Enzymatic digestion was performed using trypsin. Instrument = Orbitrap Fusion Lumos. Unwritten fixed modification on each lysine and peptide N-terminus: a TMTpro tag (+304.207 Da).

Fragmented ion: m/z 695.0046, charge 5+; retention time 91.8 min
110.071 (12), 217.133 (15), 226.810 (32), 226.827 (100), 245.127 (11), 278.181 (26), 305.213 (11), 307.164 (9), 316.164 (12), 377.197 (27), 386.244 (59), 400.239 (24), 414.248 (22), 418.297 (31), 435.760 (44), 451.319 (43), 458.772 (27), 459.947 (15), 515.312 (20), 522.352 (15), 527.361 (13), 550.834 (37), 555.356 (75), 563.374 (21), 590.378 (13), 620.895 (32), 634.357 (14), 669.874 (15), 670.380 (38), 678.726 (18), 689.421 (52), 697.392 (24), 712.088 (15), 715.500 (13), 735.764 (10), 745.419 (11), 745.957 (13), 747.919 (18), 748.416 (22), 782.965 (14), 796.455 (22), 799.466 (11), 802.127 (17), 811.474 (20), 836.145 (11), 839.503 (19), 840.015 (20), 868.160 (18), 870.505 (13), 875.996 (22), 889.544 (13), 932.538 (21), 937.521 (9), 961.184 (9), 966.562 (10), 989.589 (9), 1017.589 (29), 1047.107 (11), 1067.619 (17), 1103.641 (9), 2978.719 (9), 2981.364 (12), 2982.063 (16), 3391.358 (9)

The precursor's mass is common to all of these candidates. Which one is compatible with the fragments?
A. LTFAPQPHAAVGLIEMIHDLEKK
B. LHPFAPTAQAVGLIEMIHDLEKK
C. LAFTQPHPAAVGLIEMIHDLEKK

B, i.e. LHPFAPTAQAVGLIEMIHDLEKK. Matched b and y fragment ions: 15 for A, 21 for B and 15 for C.

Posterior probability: 99%
Explained peaks: {"451.319": "y1", "563.374": "y4^2", "620.895": "y5^2", "689.421": "y6^2", "459.947": "y6^3", "745.957": "y7^2", "811.474": "y8^2", "875.996": "y9^2", "932.538": "y10^2", "1017.589": "y12^2", "678.726": "y12^3", "418.297": "b1", "555.356": "b2", "278.181": "b2^2", "799.466": "b4", "400.239": "b4^2", "870.505": "b5", "435.760": "b5^2", "634.357": "b9^2", "669.874": "b10^2", "747.919": "b12^2", "527.361": "a2", "217.133": "int(PF-28)", "245.127": "int(PF)", "316.164": "int(PFA)", "110.071": "imm(H)", "305.213": "cleaved tag", "748.416": "b12^2+i"}